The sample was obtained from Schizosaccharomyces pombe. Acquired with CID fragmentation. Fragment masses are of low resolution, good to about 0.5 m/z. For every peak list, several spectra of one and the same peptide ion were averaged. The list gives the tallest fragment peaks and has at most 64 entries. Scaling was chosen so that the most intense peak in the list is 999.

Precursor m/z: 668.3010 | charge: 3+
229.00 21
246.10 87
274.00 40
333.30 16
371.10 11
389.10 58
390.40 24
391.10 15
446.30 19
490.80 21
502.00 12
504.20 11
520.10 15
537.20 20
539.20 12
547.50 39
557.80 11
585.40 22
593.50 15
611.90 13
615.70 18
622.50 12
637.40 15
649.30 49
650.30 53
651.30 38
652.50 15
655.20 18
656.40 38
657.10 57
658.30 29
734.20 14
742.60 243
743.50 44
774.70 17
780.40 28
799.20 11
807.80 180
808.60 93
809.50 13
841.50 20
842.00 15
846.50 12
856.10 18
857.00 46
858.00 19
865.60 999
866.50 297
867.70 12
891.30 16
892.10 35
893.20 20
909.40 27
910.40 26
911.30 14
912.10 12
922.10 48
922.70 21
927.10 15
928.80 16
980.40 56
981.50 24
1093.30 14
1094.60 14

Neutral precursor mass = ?
The calculation (m/z − 1.00728) × 3 returns 2001.881 Da.

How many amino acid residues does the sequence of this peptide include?
Residue count: 16.

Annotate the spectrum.
537.20 → y4
780.40 → y6
909.40 → y7
980.40 → y8
490.80 → y8^2
742.60 → y12^2
807.80 → y13^2
865.60 → y14^2
922.10 → y15^2
274.00 → b2
389.10 → b3
649.30 → b5-H2O
246.10 → a2
981.50 → y8 13C

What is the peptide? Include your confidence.
1) C(cam)LDMFNEIAEDKENFK: 99%

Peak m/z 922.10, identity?
m/z 922.10 is y15^2: the last 15 residues (LDMFNEIAEDKENFK), charge 2+.

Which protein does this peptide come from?
Heat shock protein 90 homolog (swo1, P41887), residues 395 to 410.